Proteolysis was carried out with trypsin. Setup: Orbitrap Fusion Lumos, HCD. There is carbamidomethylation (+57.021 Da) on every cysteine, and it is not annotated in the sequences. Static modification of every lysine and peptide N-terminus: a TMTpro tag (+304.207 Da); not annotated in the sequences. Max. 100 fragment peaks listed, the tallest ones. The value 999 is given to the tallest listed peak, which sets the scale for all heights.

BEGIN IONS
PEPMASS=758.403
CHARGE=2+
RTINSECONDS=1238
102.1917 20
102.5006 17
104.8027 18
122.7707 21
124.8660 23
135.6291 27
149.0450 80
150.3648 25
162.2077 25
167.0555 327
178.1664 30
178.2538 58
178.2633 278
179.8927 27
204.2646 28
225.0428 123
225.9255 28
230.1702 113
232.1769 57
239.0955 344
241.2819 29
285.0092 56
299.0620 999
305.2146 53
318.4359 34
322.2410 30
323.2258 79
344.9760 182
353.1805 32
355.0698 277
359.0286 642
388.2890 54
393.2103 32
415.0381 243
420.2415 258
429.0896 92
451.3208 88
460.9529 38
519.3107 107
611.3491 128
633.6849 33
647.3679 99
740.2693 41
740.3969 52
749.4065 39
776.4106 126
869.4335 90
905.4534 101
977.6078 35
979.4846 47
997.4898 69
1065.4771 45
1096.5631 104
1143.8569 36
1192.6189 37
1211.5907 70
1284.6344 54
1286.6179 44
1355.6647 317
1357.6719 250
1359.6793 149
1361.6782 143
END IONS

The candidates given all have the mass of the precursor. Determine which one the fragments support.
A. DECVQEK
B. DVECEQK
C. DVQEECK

Option C, DVQEECK.

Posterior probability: 99%
Explained peaks: {"intact tag": 305.2146, "b1": 420.2415, "y1": 451.3208, "b2": 519.3107, "y2": 611.3491, "b3": 647.3679, "y3": 740.3969, "prec-H2O 2+": 749.4065, "b4": 776.4106, "y4": 869.4335, "b5": 905.4534, "y5-H2O": 979.4846, "y5": 997.4898, "b6": 1065.4771, "y6": 1096.5631}